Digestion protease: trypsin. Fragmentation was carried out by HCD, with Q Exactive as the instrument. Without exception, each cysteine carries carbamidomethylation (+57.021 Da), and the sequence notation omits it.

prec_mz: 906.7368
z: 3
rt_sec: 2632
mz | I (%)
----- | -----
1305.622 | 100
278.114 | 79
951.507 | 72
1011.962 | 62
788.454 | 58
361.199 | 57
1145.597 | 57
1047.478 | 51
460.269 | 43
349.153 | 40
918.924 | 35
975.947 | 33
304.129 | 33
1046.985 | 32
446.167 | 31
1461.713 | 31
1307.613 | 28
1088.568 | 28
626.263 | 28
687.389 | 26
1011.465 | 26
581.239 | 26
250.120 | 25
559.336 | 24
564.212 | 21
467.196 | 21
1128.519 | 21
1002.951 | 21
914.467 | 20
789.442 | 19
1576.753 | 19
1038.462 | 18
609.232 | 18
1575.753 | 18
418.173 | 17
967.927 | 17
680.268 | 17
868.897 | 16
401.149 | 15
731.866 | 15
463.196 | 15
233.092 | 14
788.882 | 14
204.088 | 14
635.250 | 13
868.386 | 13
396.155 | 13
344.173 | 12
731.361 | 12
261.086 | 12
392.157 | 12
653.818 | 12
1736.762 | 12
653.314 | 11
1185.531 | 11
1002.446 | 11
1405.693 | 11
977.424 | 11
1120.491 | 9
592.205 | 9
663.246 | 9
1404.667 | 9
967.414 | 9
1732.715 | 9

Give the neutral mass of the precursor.
2717.189 Da; that is (m/z − 1.00728) times 3.

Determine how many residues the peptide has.
23 amino acid residues.

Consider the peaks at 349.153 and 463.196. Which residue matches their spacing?
The gap equals 114.043 and corresponds to asparagine (N), which has a residue mass of 114.043.

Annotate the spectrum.
int. NY-CO: 250.120
int. NY: 278.114
y2-NH3: 344.173
b3: 349.153
y2: 361.199
int. NYN: 392.157
b4-NH3: 446.167
y3: 460.269
b4: 463.196
y4: 559.336
b5-NH3: 609.232
b5: 626.263
y10++: 653.314
y10++ isotope: 653.818
b6-NH3: 680.268
y5: 687.389
y12++: 731.361
y12++ isotope: 731.866
y6: 788.454
y14++: 868.386
y15++: 918.924
y7: 951.507
y16-NH3++: 967.414
y16++: 975.947
y17-H2O++: 1002.446
y17-NH3++: 1002.951
y17++: 1011.465
y17++ isotope: 1011.962
y18-NH3++: 1038.462
y18++: 1046.985
y18++ isotope: 1047.478
y8: 1088.568
y19++: 1128.519
y9: 1145.597
y20++: 1185.531
y10: 1305.622
y11: 1404.667
y12: 1461.713
y13: 1575.753
y13 isotope: 1576.753

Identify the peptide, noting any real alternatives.
ANYNYAANTCNGVCGHYTQVVWR
Confidence: secure, 99%
Next best: none